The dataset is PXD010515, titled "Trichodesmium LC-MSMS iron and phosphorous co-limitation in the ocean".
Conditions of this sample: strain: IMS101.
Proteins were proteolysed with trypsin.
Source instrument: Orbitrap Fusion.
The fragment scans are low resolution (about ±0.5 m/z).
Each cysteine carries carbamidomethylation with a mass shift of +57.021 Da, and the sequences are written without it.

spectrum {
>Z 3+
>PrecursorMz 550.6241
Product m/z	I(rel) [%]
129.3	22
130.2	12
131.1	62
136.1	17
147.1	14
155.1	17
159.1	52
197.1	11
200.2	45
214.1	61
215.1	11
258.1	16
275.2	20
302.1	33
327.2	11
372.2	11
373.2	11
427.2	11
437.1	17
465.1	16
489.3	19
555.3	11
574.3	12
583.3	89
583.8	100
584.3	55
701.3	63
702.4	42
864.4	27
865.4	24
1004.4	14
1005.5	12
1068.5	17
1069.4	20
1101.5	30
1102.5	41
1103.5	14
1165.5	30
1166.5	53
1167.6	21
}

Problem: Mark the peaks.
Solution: 131.1 a2, 136.1 immonium Y, 147.1 y1, 159.1 b2, 258.1 b3, 275.2 y2, 372.2 b4, 427.2 y11³⁺, 465.1 y12³⁺, 489.3 y4, 574.3 y10-H2O²⁺, 583.8 y10²⁺, 701.3 y6, 864.4 y7, 1068.5 y9, 1165.5 y10

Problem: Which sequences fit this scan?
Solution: SAVNIPGM(+15.99)YPDTLKK, secure, 99%

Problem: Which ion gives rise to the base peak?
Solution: m/z 583.8 is due to y10²⁺, that is, the last 10 residues (PGMYPDTLKK), charge 2+.